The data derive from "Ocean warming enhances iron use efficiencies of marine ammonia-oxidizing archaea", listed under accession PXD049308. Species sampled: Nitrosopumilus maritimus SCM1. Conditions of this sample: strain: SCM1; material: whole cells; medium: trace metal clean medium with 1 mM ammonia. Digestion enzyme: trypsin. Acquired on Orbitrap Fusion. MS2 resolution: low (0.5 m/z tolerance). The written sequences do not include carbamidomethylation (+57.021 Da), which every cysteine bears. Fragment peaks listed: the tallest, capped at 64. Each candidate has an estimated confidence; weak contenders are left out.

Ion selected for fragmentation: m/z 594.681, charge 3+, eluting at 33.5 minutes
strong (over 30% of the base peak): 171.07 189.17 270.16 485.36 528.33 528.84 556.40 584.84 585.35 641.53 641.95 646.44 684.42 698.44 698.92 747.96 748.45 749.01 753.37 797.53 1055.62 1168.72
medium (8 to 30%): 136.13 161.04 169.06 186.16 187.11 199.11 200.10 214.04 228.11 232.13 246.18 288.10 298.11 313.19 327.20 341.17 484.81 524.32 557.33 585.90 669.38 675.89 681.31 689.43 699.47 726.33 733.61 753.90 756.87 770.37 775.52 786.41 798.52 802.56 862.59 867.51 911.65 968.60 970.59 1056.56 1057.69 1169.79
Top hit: STVVNILSGNLKPNLGR (confidence 0.99)
Mods: none
Molecular formula: C77H136N24O24
Theoretical neutral mass: 1781.0159 Da
Share of listed intensity explained: 51%
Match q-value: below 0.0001
Species: Nitrosopumilus maritimus
Residues the ladder does not order: S1-T2, P13-L15, G16-R17
Peak labels: y2 = 232.13, y5 = 556.40, y6 = 684.42, y7 = 797.53, y8 = 911.65, y9 = 968.60, y10 = 1055.62, y10^2 = 528.33, y11 = 1168.72, y11^2 = 584.84, y12^2 = 641.53, y13^2 = 698.44, y14^2 = 747.96, b2 = 189.17, b3 = 288.10, y3-H2O = 327.20, y13-H2O^2 = 689.43, b2-H2O = 171.07, b3-H2O = 270.16, a2 = 161.04, y5 iso1 = 557.33, y7 iso1 = 798.52, y10 iso1 = 1056.56, y11 iso1 = 1169.79